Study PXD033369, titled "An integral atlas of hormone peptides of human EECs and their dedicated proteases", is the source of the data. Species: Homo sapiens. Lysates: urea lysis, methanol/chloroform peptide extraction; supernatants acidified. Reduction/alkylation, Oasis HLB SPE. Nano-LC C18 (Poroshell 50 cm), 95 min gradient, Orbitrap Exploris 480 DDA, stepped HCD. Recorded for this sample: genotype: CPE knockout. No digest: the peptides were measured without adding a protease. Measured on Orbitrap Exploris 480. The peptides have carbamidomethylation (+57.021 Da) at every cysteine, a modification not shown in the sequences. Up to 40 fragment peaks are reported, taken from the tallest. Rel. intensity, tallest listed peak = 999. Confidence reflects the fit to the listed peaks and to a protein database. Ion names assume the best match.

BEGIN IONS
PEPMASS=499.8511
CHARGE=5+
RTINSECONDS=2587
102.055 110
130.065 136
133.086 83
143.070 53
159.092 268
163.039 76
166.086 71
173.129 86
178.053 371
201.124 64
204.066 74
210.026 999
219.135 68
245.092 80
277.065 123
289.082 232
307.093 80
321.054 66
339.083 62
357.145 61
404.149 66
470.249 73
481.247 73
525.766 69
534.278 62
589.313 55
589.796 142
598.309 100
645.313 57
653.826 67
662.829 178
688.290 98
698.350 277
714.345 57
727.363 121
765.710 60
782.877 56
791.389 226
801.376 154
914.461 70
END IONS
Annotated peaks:
| m/z | ion |
|---|---|
| 470.249 | y7 2+ |
| 534.278 | y8 2+ |
| 598.309 | y9 2+ |
| 662.829 | y10 2+ |
| 698.350 | y11 2+ |
| 791.389 | y12 2+ |
| 727.363 | y17 3+ |
| 765.710 | y18 3+ |
| 201.124 | b2 |
| 801.376 | b7 |
| 914.461 | b8 |
| 525.766 | y8-NH3 2+ |
| 589.796 | y9-NH3 2+ |
| 653.826 | y10-H2O 2+ |
| 782.877 | y12-NH3 2+ |
| 173.129 | a2 |
| 102.055 | imm. E |
| 159.092 | imm. W |
Interpretation: LSDDDRVIWAEQQYEKERSK
Certainty: very likely, 90%
Molecular formula: C107H167N31O38
Backbone bonds with an ion: 9 of 19
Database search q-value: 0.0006
Measured neutral mass: 2494.219 Da